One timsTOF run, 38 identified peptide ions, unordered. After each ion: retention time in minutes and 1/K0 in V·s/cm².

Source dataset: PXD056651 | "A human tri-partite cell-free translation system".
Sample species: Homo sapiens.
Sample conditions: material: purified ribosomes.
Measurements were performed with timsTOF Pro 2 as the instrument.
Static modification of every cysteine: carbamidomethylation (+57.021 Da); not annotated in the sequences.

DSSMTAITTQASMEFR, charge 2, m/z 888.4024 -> 1/K0 1.099, RT 76.4 min
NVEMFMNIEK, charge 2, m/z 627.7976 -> 1/K0 0.920, RT 70.4 min
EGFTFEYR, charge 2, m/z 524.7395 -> 1/K0 0.847, RT 59.5 min
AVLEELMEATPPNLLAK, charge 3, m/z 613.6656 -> 1/K0 0.803, RT 104.0 min
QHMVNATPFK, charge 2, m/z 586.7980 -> 1/K0 0.894, RT 29.9 min
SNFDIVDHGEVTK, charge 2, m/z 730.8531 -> 1/K0 1.008, RT 44.2 min
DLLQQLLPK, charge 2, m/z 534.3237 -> 1/K0 0.871, RT 97.1 min
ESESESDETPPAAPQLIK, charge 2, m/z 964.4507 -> 1/K0 1.090, RT 57.4 min
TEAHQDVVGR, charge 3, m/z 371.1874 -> 1/K0 0.738, RT 10.2 min
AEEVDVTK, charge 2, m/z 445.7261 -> 1/K0 0.760, RT 16.7 min
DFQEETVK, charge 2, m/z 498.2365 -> 1/K0 0.820, RT 25.8 min
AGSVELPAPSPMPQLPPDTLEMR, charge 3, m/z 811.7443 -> 1/K0 0.937, RT 98.5 min
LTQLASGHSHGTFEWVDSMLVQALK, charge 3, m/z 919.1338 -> 1/K0 1.034, RT 101.8 min
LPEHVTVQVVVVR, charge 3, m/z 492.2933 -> 1/K0 0.767, RT 61.6 min
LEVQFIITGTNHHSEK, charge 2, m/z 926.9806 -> 1/K0 1.154, RT 58.2 min
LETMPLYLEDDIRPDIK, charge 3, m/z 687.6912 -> 1/K0 0.932, RT 87.2 min
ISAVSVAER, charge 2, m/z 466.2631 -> 1/K0 0.796, RT 31.3 min
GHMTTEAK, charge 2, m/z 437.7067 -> 1/K0 0.788, RT 5.1 min
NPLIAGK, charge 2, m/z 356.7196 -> 1/K0 0.711, RT 19.9 min
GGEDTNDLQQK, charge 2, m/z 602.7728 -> 1/K0 0.875, RT 12.1 min
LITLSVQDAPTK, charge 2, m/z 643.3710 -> 1/K0 0.993, RT 61.8 min
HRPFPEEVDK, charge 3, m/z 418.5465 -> 1/K0 0.724, RT 19.7 min
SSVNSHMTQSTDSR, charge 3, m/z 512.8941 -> 1/K0 0.754, RT 10.2 min
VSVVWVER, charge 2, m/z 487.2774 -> 1/K0 0.831, RT 57.8 min
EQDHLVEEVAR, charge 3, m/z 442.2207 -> 1/K0 0.754, RT 32.1 min
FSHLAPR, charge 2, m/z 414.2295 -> 1/K0 0.816, RT 16.7 min
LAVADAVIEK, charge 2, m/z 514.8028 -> 1/K0 0.860, RT 53.7 min
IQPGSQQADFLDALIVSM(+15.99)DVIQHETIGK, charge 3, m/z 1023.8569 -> 1/K0 1.176, RT 104.5 min
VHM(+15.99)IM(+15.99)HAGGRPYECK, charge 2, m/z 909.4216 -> 1/K0 1.099, RT 47.6 min
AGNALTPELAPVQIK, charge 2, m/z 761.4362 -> 1/K0 1.029, RT 74.9 min
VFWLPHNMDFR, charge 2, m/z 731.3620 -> 1/K0 1.008, RT 83.0 min
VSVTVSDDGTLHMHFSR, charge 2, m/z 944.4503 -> 1/K0 1.131, RT 59.8 min
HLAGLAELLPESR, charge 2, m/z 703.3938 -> 1/K0 1.007, RT 74.4 min
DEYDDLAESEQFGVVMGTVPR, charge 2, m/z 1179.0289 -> 1/K0 1.224, RT 96.2 min
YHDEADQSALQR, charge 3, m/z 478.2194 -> 1/K0 0.741, RT 16.9 min
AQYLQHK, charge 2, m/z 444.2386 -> 1/K0 0.770, RT 9.6 min
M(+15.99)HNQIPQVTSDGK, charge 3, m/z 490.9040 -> 1/K0 0.722, RT 22.5 min
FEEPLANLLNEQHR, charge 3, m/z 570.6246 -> 1/K0 0.872, RT 76.7 min